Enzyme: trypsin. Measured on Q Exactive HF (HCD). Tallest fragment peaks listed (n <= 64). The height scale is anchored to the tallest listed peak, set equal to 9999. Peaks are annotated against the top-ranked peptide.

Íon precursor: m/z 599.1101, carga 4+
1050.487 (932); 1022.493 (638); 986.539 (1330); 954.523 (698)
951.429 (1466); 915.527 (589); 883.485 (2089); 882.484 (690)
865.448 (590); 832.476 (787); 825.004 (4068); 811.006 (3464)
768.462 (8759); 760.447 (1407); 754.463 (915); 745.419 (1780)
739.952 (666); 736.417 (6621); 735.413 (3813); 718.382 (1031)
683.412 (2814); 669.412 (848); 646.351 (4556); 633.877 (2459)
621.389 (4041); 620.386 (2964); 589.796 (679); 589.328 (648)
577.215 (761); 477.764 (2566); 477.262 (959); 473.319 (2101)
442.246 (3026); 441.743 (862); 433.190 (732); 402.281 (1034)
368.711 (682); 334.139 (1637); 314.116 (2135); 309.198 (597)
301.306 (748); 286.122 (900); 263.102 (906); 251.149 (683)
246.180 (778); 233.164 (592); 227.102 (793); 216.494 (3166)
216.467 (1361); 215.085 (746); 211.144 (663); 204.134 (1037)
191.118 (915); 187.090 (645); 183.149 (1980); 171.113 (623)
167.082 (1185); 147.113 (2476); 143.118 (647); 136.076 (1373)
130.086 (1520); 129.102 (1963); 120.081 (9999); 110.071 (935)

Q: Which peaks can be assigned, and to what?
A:
147.113 y1+ +K
204.134 y2+ +G
589.328 y6+
646.351 y7+ +G
745.419 y8+ +V
915.527 y10+ +GL
832.476 y17++
251.149 b2+ +LH
309.198 b5++ +RLP
633.877 b11++
683.412 b12++ +V
739.952 b13++ +L
768.462 b14++ +G
825.004 b15++ +L
129.102 y1-H2O+
130.086 y1-NH3+
110.071 H immonium

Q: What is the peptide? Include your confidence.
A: LHRLPIPRPGEVLGLVGTNGIGK, probability 0.99

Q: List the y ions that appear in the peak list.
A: y1, y2, y6, y7, y8, y10 and y17.

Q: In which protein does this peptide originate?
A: ATP-binding cassette sub-family E member 1 (Abce1, P61222), residues 94 to 116.

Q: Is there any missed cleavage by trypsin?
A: Total missed: 1 (after R3).

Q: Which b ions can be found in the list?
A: b2, b5, b11, b12, b13, b14 and b15.